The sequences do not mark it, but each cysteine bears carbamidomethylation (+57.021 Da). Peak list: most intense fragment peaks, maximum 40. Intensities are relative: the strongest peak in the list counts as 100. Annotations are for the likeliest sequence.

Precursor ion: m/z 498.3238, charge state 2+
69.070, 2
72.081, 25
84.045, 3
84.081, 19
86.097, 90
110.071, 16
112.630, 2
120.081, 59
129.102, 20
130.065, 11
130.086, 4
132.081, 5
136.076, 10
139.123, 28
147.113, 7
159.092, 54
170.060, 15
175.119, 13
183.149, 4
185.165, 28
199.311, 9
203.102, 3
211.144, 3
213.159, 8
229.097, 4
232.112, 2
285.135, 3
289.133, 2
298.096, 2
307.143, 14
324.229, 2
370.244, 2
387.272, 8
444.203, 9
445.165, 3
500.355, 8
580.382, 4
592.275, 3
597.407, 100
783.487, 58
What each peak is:
m/z 175.119: y1 +R
m/z 387.272: y3 +LV
m/z 500.355: y4 +I
m/z 597.407: y5 +P
m/z 783.487: y6 +W
m/z 213.159: b2 +IV
m/z 370.244: y3-NH3
m/z 580.382: y5-NH3
m/z 185.165: a2
m/z 183.149: int. PI-CO
m/z 211.144: int. PI
m/z 324.229: int. PIL
m/z 72.081: immonium V
m/z 86.097: immonium L/I
m/z 159.092: immonium W
Top candidate: IVWPILVR - almost certain
Mods: none | Monoisotopic mass: 994.6328 Da | Share of listed intensity explained: 61% | Cleavages seen: 5 of 7 | Source protein: TBC1 domain family (G4VRQ0) | Protein positions: 43-50 | Taxon: Schistosoma mansoni | Observed mass: 994.633 Da | Stretches of unproven order: I1-V2, L6-V7

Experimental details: Derived from Schistosoma mansoni. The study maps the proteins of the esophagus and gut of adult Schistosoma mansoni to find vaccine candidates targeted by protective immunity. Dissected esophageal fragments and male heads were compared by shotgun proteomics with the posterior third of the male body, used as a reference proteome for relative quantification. Enzyme used for proteolysis: trypsin.